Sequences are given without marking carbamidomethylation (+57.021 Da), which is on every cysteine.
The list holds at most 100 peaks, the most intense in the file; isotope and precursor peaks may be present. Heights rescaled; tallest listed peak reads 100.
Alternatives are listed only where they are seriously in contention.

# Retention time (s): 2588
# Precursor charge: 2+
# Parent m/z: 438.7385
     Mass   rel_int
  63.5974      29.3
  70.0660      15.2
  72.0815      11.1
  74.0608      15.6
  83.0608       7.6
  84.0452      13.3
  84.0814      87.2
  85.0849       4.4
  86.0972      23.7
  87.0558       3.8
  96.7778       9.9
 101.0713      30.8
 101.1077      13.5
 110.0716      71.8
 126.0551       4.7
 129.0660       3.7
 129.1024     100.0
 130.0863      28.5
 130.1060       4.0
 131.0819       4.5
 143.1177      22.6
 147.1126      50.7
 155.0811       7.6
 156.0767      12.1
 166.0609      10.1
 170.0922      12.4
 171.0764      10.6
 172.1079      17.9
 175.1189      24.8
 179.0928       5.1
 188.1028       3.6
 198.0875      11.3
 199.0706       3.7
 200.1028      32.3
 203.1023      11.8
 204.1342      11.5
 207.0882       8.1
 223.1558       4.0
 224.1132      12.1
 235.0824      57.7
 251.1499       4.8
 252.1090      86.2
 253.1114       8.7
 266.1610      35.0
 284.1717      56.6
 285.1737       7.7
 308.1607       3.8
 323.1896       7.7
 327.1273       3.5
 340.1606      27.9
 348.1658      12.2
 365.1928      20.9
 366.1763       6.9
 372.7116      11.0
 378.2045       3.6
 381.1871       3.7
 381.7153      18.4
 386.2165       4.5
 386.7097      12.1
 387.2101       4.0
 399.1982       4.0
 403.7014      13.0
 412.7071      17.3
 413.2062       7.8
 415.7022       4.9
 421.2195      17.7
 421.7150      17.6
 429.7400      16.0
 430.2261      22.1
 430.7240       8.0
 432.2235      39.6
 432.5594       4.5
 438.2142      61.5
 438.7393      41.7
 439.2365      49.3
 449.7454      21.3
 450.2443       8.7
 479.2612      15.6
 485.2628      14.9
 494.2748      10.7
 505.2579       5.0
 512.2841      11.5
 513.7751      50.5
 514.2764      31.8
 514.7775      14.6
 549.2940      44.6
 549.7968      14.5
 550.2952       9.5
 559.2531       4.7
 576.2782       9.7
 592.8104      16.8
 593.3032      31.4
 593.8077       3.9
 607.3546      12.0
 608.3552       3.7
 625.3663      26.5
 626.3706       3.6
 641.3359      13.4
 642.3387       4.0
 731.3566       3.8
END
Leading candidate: NHLLDHK
Estimated probability: 99%
Modified residues: none
Formula: C38H61N13O11
Theoretical neutral mass: 875.4613 Da
Share of listed intensity explained: 50%
Observed mass: 875.462 Da
Stretches of unproven order: none
Identified fragments: K-17 immonium (84.0814), K-17 immonium isotope (85.0849), L/I immonium (86.0972), a1 (87.0558), K immonium (101.1077), H immonium (110.0716), y1-18 (129.1024), y1-17 (130.0863), y1-18 isotope (130.1060), y1 (147.1126), a2 (224.1132), b2-17 (235.0824), b2 (252.1090), b2 isotope (253.1114), y2-18 (266.1610), y2 (284.1717), y2 isotope (285.1737), b3-17 (348.1658), b3 (365.1928), LDH internal (366.1763), y6-18^2 (372.7116), y3-18 (381.1871), y6^2 (381.7153), y3 (399.1982), parent-17^2 (430.2261), parent-17^2 isotope (430.7240), parent^2 (438.7393), HLLD internal (479.2612), y4-18 (494.2748), y4 (512.2841), b5-17 (576.2782), b5 (593.3032), y5-18 (607.3546), y5-18 isotope (608.3552), y5 (625.3663), y5 isotope (626.3706)

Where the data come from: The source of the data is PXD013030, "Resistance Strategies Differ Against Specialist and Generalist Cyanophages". Recorded for this sample: organism: Synechococcus; treatment: cyanophage infection. Proteolytic enzyme: trypsin. The mass spectrometer used was Q Exactive, with HCD as the fragmentation method.